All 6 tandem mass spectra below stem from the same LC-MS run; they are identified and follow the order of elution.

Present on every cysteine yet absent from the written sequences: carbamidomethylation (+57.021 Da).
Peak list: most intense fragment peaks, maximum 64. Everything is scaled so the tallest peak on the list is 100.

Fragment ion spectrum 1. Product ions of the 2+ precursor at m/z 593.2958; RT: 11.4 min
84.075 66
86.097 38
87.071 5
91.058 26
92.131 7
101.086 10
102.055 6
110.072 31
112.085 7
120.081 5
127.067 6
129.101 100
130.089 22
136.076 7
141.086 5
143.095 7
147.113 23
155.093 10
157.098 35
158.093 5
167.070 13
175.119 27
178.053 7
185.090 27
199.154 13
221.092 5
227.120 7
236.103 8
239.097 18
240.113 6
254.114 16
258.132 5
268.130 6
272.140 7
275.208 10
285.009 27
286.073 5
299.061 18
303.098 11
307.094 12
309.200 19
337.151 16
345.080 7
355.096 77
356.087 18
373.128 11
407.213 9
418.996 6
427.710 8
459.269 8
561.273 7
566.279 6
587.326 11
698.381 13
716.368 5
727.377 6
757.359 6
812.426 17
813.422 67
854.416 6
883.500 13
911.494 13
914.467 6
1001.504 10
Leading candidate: SPSTPEQGVQR
Match confidence: 99%
Error: -1.3 ppm
Taxon: Mus musculus
Annotated peaks: 102.055 Imm-E, 112.085 Imm-R-NH3, 157.098 a2, 158.093 y1-NH3, 175.119 y1, 185.090 b2, 254.114 b3-H2O, 407.213 y7^2, 459.269 y4, 587.326 y5, 716.368 y6, 813.422 y7, 914.467 y8, 1001.504 y9

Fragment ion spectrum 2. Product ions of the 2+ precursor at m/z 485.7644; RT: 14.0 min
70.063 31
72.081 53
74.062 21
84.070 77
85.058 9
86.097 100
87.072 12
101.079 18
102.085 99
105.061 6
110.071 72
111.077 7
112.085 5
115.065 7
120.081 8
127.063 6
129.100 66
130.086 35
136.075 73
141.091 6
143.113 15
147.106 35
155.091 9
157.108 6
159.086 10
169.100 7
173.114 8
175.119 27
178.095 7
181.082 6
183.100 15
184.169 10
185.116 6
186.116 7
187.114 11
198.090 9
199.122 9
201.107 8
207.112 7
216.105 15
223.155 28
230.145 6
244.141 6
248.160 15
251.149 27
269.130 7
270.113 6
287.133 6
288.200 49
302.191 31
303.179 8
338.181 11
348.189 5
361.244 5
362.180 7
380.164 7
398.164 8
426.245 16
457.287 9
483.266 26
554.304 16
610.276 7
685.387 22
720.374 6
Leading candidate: HLETELTK
Match confidence: 90%
Error: +1.2 ppm
Taxon: Mus musculus
Annotated peaks: 86.097 Imm-L/I, 110.071 Imm-H, 130.086 y1-NH3, 223.155 a2, 248.160 y2, 251.149 b2, 361.244 y3, 610.276 b5, 720.374 y6

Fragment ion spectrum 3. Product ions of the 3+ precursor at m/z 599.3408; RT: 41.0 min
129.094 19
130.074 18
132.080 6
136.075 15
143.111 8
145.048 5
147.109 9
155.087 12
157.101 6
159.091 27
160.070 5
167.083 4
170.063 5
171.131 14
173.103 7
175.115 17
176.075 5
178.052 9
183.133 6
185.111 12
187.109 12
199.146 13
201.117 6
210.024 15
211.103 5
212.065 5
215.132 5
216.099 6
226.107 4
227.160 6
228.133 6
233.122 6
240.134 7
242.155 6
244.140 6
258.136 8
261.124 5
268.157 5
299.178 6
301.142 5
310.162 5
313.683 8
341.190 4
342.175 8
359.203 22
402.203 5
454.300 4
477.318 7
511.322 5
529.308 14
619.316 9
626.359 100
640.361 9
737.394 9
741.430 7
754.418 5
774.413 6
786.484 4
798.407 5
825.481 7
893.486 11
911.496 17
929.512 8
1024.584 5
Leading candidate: LLIHYTSTLQPGIPSR
Match confidence: 90%
Error: +0.8 ppm
Taxon: Mus musculus
Annotated peaks: 136.075 Imm-Y, 228.133 y4-NH3^2, 244.140 y2-H2O, 313.683 y6^2, 341.190 y3-H2O, 342.175 y3-NH3, 359.203 y3, 477.318 b4, 529.308 y5, 626.359 y6, 737.394 y7-NH3, 741.430 b6, 754.418 y7, 911.496 b8-H2O, 929.512 b8, 1024.584 b9-H2O

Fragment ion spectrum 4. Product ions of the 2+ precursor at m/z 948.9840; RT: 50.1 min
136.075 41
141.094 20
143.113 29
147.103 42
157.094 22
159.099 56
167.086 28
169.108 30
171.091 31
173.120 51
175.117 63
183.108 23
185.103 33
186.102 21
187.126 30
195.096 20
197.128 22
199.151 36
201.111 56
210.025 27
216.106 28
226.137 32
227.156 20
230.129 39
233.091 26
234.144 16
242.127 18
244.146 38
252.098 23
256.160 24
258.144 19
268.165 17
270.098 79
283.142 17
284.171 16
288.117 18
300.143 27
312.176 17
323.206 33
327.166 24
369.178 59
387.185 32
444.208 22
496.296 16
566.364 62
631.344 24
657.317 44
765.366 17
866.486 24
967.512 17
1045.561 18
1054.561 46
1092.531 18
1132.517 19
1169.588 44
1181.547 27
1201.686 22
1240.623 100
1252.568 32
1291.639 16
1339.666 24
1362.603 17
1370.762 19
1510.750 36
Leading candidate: [Acetyl]-ASSVGNVADSTGLAELAHR
Match confidence: 90%
Error: +10.4 ppm
Taxon: Mus musculus
Annotated peaks: 175.117 y1, 288.117 b3, 312.176 y2, 369.178 b4-H2O, 387.185 b4, 444.208 b5, 496.296 y4, 657.317 b7, 866.486 y8, 1054.561 y10, 1169.588 y11, 1240.623 y12, 1510.750 y15

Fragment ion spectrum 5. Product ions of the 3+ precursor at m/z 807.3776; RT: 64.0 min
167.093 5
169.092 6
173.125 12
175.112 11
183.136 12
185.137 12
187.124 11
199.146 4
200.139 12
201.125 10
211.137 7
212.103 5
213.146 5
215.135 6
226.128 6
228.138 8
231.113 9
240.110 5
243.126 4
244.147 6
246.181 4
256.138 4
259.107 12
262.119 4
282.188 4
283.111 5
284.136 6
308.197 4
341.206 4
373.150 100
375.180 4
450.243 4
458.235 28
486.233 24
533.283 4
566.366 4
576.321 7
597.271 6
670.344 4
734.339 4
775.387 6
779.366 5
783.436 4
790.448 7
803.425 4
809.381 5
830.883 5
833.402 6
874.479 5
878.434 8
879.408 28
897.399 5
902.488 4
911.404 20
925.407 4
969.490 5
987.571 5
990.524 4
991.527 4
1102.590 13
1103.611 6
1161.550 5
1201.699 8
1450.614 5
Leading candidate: [Gln->pyro-Glu]-QFNLIPPICEQAEYHM[Oxidation]FQR
Match confidence: 90%
Error: +0.8 ppm
Taxon: Mus musculus
Annotated peaks: 231.113 a2, 259.107 b2, 308.197 int(IPP), 373.150 b3, 450.243 y3, 458.235 a4, 486.233 b4, 533.283 y4-CH4SO, 597.271 int(PPICE), 670.344 y5-CH4SO, 734.339 y5, 833.402 y6-CH4SO, 879.408 y14-CH4SO^2, 897.399 y6, 911.404 y14^2, 1450.614 y11-CH4SO

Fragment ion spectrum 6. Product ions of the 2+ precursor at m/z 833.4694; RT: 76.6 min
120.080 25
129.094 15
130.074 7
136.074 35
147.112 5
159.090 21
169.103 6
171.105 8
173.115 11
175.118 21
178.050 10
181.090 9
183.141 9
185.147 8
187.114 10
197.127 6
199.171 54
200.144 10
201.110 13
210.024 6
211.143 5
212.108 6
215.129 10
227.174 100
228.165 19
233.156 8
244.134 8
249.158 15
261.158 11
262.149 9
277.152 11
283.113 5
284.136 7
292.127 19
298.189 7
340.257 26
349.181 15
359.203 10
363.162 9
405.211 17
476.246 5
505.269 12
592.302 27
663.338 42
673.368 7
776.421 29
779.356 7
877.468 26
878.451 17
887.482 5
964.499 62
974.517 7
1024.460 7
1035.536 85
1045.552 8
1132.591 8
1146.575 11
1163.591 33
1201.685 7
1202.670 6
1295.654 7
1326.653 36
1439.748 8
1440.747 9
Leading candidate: LLIYKASTLASGVSSR
Match confidence: 90%
Error: -13.1 ppm
Annotated peaks: 136.074 Imm-Y, 175.118 y1, 227.174 b2, 249.158 int(IY-CO), 262.149 y2, 277.152 int(IY), 340.257 b3, 349.181 y3, 505.269 y5, 592.302 y6, 663.338 y7, 776.421 y8, 877.468 y9, 964.499 y10, 1035.536 y11, 1201.685 b12-NH3

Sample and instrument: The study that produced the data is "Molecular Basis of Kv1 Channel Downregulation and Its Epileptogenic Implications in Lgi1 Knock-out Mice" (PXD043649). The material is from Mus musculus. Brain homogenate, CHAPS-solubilised, anti-Kv1.2 immunoprecipitation; proteins stacked in gel, reduced, alkylated, trypsin/LysC digested; nanoLC (Ultimate 3000) on Q Exactive. Conditions of this sample: extract: anti-Kv1.2 immunoprecipitate (CHAPS-solubilised). Digestion of the proteins employed trypsin. Spectra were acquired on Q Exactive.